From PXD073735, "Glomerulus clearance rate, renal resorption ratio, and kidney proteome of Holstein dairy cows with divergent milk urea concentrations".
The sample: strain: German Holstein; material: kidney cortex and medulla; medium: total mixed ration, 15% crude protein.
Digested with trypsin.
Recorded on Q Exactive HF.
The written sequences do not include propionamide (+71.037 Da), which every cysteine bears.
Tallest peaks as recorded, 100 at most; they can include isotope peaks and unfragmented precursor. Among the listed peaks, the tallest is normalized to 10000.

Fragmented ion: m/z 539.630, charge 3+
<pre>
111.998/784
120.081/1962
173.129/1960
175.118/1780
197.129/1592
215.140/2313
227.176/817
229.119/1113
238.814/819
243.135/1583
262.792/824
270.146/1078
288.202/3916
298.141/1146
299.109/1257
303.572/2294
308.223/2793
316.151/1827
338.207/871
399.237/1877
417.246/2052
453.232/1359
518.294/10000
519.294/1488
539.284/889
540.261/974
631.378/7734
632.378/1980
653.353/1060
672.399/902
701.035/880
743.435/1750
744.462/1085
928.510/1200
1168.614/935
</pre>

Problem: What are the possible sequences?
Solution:
* ELLDSIDSLLTELR	0.99

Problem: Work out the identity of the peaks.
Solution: 175.118 [y1 +R] | 288.202 [y2 +L] | 417.246 [y3 +E] | 518.294 [y4 +T] | 631.378 [y5 +L] | 744.462 [y6 +L] | 243.135 [b2 +EL] | 399.237 [y3-18] | 928.510 [y8-18] | 338.207 [b3-18] | 453.232 [b4-18] | 653.353 [b6-18] | 215.140 [a2] | 227.176 [int LL] | 229.119 [int LD] | 298.141 [int LDS-18] | 316.151 [int LDS] | 519.294 [y4 13C] | 632.378 [y5 13C]

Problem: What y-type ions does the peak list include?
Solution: y1, y2, y3, y4, y5 and y6.

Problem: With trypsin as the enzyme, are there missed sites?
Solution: It has none.

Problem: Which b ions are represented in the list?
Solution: b2.